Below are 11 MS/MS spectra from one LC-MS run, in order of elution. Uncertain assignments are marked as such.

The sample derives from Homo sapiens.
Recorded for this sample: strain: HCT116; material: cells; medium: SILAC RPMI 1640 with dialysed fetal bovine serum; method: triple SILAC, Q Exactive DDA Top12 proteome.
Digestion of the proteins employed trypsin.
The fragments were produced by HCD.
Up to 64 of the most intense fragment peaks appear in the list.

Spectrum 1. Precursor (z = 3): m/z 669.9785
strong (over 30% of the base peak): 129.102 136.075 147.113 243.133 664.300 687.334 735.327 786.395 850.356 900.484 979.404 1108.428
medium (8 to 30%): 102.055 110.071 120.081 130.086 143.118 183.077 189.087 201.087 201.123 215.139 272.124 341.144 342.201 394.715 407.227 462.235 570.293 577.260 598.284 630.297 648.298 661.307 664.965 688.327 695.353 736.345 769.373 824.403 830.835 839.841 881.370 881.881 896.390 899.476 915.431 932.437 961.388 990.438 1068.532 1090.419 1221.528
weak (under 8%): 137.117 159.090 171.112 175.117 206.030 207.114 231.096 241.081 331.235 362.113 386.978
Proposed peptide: KQEETAVLEEDSADWEK at M+1
ID confidence: probable
Other contenders: n/a
Peak identities:
y1: 147.113
y3: 462.235
y4: 577.260
y5: 648.298
y6: 735.327
y7: 850.356
y8: 979.404
y9: 1108.428
y10: 1221.528
b6: 687.334
b7: 786.395
b8: 899.476
y1-18: 129.102
y1-17: 130.086
y5-18: 630.297
y8-18: 961.388
y9-18: 1090.419
b2-18^2+: 120.081
b5-18: 598.284
b7-17: 769.373
b10-18^2+: 570.293
int. AV-28: 143.118
int. AV: 171.112
int. LE-28: 215.139
int. ET: 231.096
int. LE: 243.133
int. VLE: 342.201
Imm-E: 102.055
Imm-W: 159.090
b8 isotope: 900.484

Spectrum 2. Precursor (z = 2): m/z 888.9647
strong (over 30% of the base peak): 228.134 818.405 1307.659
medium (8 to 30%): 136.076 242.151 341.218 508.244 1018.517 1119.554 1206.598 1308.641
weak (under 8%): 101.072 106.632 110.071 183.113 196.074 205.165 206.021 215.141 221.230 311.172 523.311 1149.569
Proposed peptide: LNLQTSTSIPNVTEMK at M+1
ID confidence: probable
Other contenders: n/a
Peak identities:
y4: 508.244
y7: 818.405
y9: 1018.517
y10: 1119.554
y11: 1206.598
y12: 1307.659
b2: 228.134
b3: 341.218
int. LQ: 242.151
int. PNV: 311.172
Imm-Q: 101.072

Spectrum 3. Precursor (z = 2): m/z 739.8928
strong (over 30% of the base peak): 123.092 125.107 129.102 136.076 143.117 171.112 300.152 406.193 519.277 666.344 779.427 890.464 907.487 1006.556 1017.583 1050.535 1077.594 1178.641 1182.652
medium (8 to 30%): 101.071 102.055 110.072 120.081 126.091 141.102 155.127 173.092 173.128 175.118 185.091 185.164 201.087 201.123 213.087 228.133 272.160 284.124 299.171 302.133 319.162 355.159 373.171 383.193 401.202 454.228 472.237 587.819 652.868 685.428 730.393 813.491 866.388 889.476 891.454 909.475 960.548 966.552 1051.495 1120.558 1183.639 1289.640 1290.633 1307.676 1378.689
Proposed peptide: VAETAVQLFISGDK at M+1
ID confidence: probable
Other contenders: n/a
Peak identities:
y3: 319.162
y4: 406.193
y5: 519.277
y6: 666.344
y7: 779.427
y8: 907.487
y9: 1006.556
y10: 1077.594
y11: 1178.641
y12: 1307.676
b2: 171.112
b3: 300.152
b4: 401.202
b5: 472.237
y1-18: 129.102
y3-17: 302.133
y8-18: 889.476
y8-17: 890.464
b4-18: 383.193
b5-18: 454.228
a2: 143.117
a3: 272.160
prec-18^2+: 730.393
int. TA: 173.092
int. IS-28: 173.128
int. AE: 201.087
int. IS: 201.123
int. VQ: 228.133
int. AVQ: 299.171
int. AETA: 373.171
Imm-Q: 101.071
Imm-E: 102.055
Imm-F: 120.081

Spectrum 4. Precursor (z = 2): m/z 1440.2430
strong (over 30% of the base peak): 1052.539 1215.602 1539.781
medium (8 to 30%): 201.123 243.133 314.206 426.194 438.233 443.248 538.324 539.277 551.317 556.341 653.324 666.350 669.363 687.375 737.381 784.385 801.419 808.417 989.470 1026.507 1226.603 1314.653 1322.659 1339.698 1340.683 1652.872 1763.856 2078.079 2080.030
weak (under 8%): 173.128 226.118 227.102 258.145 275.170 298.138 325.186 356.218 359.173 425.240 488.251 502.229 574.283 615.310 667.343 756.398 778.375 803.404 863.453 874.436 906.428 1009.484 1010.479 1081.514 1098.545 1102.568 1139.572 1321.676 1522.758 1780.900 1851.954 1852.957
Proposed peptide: TVLELMNPEAQLPQVYPFAADLYQK at M+1
ID confidence: probable
Other contenders: n/a
Peak identities:
y2: 275.170
y3: 438.233
y4: 551.317
y5: 666.350
y6: 737.381
y7: 808.417
y9: 1052.539
y10: 1215.602
y11: 1314.653
y13: 1539.781
y14: 1652.872
y15: 1780.900
y16: 1851.954
b2: 201.123
b3: 314.206
b4: 443.248
b6: 687.375
b7: 801.419
b10: 1098.545
b11: 1226.603
b12: 1339.698
y2-17: 258.145
y13-17: 1522.758
b4-18: 425.240
b5-18: 538.324
b6-18: 669.363
b7-17: 784.385
b9-17: 1010.479
b10-17: 1081.514
b12-18: 1321.676
b12-17: 1322.659
a2: 173.128
int. PQ: 226.118
int. PE: 227.102
int. LE: 243.133
int. PEA: 298.138
int. PQV: 325.186
int. LEL: 356.218
int. LMN: 359.173
int. PEAQ: 426.194
int. PQVY: 488.251
int. PFAAD: 502.229
int. PEAQL: 539.277
int. PFAADL: 615.310
y16 isotope: 1852.957

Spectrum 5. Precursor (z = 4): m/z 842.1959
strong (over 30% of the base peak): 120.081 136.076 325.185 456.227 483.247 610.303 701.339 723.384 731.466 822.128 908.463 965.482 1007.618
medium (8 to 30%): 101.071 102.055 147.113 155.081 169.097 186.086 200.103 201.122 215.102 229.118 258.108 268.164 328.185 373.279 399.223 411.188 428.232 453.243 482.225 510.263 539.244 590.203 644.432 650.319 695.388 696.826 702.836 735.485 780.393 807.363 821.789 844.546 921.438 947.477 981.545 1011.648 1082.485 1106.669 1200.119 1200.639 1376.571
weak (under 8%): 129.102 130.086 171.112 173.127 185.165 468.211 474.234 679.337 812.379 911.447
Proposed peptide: [Acetyl]-LGGGMPGLGQGPPTDAPAVDTAEQVYISSLALLK
ID confidence: uncertain
Other contenders: n/a
Peak identities:
y1: 147.113
y3: 373.279
y6: 644.432
y7: 731.466
y8: 844.546
y9: 1007.618
y10: 1106.669
y23^2+: 1200.119
y1-18: 129.102
y1-17: 130.086
int. PGL: 268.164
int. PGLG: 325.185
int. PPTD: 411.188
int. PGLGQ: 453.243
int. PPTDA: 482.225
int. PGLGQG: 510.263
Imm-Q: 101.071
Imm-E: 102.055
Imm-Y: 136.076

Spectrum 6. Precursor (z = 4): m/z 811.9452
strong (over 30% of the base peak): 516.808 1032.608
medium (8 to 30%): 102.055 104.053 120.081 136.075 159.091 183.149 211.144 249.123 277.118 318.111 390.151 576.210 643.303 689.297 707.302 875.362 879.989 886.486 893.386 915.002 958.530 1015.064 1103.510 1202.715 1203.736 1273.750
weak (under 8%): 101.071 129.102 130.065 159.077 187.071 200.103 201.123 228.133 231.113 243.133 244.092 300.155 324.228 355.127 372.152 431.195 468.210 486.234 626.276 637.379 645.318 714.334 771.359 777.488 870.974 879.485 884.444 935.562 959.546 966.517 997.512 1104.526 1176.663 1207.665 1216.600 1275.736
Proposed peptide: EFMGELWPLLLSAQENIAGIPSAFLELKK
ID confidence: probable
Other contenders: n/a
Peak identities:
y6: 777.488
y8: 935.562
y9: 1032.608
y9^2+: 516.808
y11: 1202.715
y12: 1273.750
y12^2+: 637.379
y16^2+: 879.485
y17^2+: 915.002
y18^2+: 958.530
y19^2+: 1015.064
y22^2+: 1176.663
b2: 277.118
b6: 707.302
b7: 893.386
b9: 1103.510
b10: 1216.600
y1-18: 129.102
y16-17^2+: 870.974
b3-18: 390.151
b5-18: 576.210
b6-18: 689.297
b7-18: 875.362
a1: 102.055
a2: 249.123
int. SA: 159.077
int. PL-28: 183.149
int. GE: 187.071
int. AQ: 200.103
int. LS: 201.123
int. PL: 211.144
int. NI: 228.133
int. EL: 243.133
int. EN: 244.092
int. GEL: 300.155
int. MGE: 318.111
int. PLL: 324.228
int. QEN: 372.152
int. MGEL: 431.195
int. GELW: 486.234
Imm-Q: 101.071
Imm-M: 104.053
Imm-F: 120.081
Imm-W: 159.091

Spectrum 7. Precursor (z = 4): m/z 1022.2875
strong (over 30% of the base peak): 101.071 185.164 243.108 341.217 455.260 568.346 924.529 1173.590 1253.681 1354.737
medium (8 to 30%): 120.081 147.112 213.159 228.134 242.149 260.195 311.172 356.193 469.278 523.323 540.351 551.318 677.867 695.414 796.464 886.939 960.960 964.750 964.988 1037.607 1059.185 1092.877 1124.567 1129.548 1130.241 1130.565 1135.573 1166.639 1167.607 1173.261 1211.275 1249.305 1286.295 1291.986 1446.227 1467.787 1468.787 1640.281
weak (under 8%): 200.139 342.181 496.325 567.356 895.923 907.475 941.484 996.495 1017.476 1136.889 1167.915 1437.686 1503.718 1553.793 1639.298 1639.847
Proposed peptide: LVQNIIQTAVDQFVRTEETATEMLTSELQTQAHVIK at M+1
ID confidence: probable
Other contenders: n/a
Peak identities:
y1: 147.112
y2: 260.195
y4: 496.325
y5: 567.356
y6: 695.414
y7: 796.464
y8: 924.529
y9: 1037.607
y10: 1166.639
y11: 1253.681
y12: 1354.737
y12^2+: 677.867
y28^3+: 1059.185
y29^3+: 1092.877
y30^3+: 1135.573
y31^3+: 1173.261
b2: 213.159
b3: 341.217
b4: 455.260
b5: 568.346
y17-18^2+: 941.484
b5-17: 551.318
a2: 185.164
a5: 540.351
int. VQ-28: 200.139
int. VQ: 228.134
int. IQ: 242.149
int. QN: 243.108
int. QNI: 356.193
int. QNII: 469.278
Imm-Q: 101.071
Imm-F: 120.081
y31^3+ isotope: 1173.590

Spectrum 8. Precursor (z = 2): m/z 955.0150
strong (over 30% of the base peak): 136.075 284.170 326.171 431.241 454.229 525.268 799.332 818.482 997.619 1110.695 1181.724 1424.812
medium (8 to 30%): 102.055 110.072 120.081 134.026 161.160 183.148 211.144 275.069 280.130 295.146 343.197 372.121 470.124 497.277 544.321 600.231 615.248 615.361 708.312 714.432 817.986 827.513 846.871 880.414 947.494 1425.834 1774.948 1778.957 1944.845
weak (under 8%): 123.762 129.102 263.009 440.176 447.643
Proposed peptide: [Carbamyl]-AC[Carbamidomethyl]PLDQAIGLLVAIFHK
ID confidence: probable
Other contenders: n/a
Peak identities:
y2: 284.170
y3: 431.241
y4: 544.321
y5: 615.361
y6: 714.432
y7: 827.513
y9: 997.619
y10: 1110.695
y11: 1181.724
y13: 1424.812
y15^2+: 817.986
b7: 799.332
y1-18: 129.102
int. PL-28: 183.148
int. PL: 211.144
int. PLD: 326.171
int. PLDQ: 454.229
int. PLDQA: 525.268
Imm-H: 110.072
Imm-F: 120.081

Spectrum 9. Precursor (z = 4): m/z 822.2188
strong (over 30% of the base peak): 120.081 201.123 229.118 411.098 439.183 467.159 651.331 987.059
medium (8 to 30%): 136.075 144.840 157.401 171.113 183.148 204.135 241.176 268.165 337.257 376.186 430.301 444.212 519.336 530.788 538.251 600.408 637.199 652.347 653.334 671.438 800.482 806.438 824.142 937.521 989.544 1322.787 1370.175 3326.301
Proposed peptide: DLFPAVELLNSIPPDEVIPIGAAIEAGILIGK at M+1
ID confidence: probable
Other contenders: n/a
Peak identities:
y2: 204.135
y4: 430.301
y6: 600.408
y7: 671.438
y8: 800.482
y14: 1322.787
y20^2+: 987.059
b2: 229.118
b3: 376.186
a2: 201.123
int. AV: 171.113
int. PAV: 268.165
int. PPDE: 439.183
int. PPDEV: 538.251
int. PPDEVI: 651.331
Imm-F: 120.081

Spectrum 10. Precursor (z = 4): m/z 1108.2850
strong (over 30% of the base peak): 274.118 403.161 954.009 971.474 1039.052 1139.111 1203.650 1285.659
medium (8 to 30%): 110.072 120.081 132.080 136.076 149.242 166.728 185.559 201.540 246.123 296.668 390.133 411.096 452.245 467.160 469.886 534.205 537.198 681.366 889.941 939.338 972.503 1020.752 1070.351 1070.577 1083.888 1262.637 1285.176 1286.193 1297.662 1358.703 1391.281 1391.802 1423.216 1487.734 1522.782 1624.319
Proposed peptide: SWEMFEEMITTAEEFYQSLGIPYHIVNIVSGSLNHAASK at M+1
ID confidence: uncertain
Other contenders: SWEMFEEMITTAEEFYQ[Deamidated]SLGIPYHIVNIVSGSLNHAASK (outside chance)
Peak identities, taking the likeliest candidate:
y10: 971.474
y11: 1070.577
y13: 1297.662
y18^2+: 954.009
y20^2+: 1039.052
y22^2+: 1139.111
y28^2+: 1522.782
b2: 274.118
b3: 403.161
b4: 534.205
b7: 939.338
a2: 246.123
int. EEM: 390.133
int. EMFE: 537.198
Imm-H: 110.072
Imm-F: 120.081
Imm-Y: 136.076

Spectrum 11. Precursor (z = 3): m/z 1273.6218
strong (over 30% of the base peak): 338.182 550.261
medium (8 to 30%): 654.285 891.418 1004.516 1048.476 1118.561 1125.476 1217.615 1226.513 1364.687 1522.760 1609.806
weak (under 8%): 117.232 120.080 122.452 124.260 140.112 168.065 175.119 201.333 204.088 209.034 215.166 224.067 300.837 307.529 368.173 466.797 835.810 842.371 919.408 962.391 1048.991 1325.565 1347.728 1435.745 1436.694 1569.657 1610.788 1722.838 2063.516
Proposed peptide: AGPSMQQDFYTVEDLATQLLSSAFVNLNNIPDYR at M+1
ID confidence: probable
Other contenders: n/a
Peak identities:
y1: 175.119
y2: 338.182
y4: 550.261
y7: 891.418
y8: 1004.516
y9: 1118.561
y10: 1217.615
y11: 1364.687
y12: 1435.745
y13: 1522.760
y14: 1609.806
b9: 962.391
b10: 1125.476
b11: 1226.513
b12: 1325.565
b14: 1569.657
Imm-F: 120.080